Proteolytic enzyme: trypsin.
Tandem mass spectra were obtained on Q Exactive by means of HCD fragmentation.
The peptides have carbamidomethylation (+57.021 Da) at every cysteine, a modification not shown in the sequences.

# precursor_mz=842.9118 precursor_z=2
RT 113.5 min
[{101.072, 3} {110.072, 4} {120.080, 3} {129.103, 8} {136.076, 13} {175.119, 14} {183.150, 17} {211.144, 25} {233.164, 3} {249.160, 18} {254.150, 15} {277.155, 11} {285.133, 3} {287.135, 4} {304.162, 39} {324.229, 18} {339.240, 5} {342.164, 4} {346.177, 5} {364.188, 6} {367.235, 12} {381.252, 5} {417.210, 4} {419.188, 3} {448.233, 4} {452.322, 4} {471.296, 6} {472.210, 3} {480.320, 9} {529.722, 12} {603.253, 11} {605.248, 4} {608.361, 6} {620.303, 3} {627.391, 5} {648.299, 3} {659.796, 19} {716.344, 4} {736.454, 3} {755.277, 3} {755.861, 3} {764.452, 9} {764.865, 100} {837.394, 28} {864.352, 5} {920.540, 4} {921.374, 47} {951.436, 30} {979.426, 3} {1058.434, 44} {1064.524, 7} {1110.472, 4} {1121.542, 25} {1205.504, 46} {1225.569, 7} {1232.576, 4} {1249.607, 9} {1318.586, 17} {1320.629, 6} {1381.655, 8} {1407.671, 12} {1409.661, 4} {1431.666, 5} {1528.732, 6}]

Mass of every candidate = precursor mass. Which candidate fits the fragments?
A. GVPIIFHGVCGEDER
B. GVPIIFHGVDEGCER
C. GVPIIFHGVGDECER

Candidate A, GVPIIFHGVCGEDER. Matches among the b and y ions: 24 for A, 22 for B and 22 for C.

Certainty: 99%
Fragment matches: {"Imm-H": 110.07, "Imm-F": 120.08, "a2": 129.10, "y1": 175.12, "PI-CO internal": 183.15, "PI internal": 211.14, "b3": 254.15, "FH internal": 285.13, "y2-NH3": 287.14, "y2": 304.16, "PII internal": 324.23, "a4": 339.24, "b4": 367.24, "y3": 419.19, "a5": 452.32, "PIIF internal": 471.30, "b5": 480.32, "y9++": 529.72, "y10++": 603.25, "y5": 605.25, "b6": 627.39, "y11++": 659.80, "y12++": 716.34, "a7": 736.45, "b14++": 755.86, "b7": 764.45, "y13++": 764.87, "y7": 864.35, "b9": 920.54, "y8": 921.37, "y9": 1058.43, "y10": 1205.50, "y11": 1318.59, "b13": 1381.66, "y12": 1431.67, "y13": 1528.73}